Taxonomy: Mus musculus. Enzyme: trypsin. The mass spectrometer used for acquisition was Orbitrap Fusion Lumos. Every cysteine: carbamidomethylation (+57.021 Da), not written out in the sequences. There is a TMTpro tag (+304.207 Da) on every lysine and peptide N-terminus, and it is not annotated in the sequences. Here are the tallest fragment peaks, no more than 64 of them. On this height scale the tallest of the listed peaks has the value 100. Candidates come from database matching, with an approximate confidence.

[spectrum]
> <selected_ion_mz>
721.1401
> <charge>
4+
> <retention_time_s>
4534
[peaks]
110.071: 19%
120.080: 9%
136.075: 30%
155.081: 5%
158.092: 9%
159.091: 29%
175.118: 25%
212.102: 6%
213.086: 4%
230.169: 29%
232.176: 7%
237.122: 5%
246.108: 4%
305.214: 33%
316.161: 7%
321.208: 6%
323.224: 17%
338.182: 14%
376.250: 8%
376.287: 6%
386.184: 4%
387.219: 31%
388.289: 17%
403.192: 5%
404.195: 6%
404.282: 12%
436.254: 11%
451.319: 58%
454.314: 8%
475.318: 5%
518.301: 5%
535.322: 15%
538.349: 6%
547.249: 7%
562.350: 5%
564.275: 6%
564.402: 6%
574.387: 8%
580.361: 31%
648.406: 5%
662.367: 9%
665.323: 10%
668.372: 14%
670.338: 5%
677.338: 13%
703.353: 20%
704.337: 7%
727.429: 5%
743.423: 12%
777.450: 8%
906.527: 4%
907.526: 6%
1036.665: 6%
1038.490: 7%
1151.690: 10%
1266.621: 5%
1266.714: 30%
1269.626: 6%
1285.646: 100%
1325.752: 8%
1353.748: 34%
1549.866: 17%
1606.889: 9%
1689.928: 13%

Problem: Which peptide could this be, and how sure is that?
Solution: AVKEDDSPVGTWSGTYEK
Probability: 99%
Other contenders: -

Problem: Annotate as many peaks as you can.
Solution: 136.075 = imm(Y) | 159.091 = imm(W) | 246.108 = int. SGT | 305.214 = whole tag | 376.250 = b(1) | 451.319 = y(1) | 454.314 = b(3)++ | 475.318 = b(2) | 562.350 = y(2)-H2O | 580.361 = y(2) | 668.372 = b(7)-H2O++ | 743.423 = y(3) | 1036.665 = b(4) | 1151.690 = b(5) | 1266.714 = b(6) | 1325.752 = a(7) | 1353.748 = b(7) | 1549.866 = b(9) | 1606.889 = b(10) | 1689.928 = b(11)-H2O